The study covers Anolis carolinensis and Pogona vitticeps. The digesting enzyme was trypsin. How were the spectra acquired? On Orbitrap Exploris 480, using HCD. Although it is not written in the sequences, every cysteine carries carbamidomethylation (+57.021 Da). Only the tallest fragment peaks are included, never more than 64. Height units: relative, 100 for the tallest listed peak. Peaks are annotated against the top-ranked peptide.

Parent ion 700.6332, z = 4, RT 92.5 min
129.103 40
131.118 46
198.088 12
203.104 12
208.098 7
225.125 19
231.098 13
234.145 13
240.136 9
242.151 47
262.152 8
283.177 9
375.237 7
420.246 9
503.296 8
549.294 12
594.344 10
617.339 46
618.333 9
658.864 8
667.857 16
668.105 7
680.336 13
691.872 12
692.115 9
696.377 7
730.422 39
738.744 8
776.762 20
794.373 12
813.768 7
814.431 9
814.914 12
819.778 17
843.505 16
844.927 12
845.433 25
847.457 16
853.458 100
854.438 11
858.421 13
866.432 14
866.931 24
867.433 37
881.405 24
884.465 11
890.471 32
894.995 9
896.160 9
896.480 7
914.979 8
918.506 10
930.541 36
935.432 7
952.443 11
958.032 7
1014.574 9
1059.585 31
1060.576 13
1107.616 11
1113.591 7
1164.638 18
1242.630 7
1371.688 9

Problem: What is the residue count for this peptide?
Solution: The peptide has 24 residues.

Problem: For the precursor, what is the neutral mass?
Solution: The value is 2798.504 Da, the product of (m/z − 1.00728) and 4.

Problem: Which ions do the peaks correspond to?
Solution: y2 +SR at 262.152, y3 +L at 375.237, y4 +Q at 503.296, y5 +N at 617.339, y6 +I at 730.422, y7 +L at 843.505, y8 +S at 930.541, y9 +E at 1059.585, y10(2+) +K at 594.344, y11(2+) +E at 658.864, y16(2+) at 958.032, y17(2+) +L at 1014.574, y19(2+) +GE at 1107.616, y19(3+) at 738.744, y20(2+) +N at 1164.638, y20(3+) at 776.762, y21(3+) +E at 819.778, y22(3+) +T at 853.458, b2 +LQ at 242.151, b2-17 at 225.125, b8-18 at 867.433, precursor-17(4+) at 696.377, internal TE-28 at 203.104, internal TE at 231.098

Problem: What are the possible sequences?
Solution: {"LQTENGELSRLLEEKESLINQLSR": "99%"}

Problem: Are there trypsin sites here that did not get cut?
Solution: Cleavage did not occur after R10 and K15; the total is 2.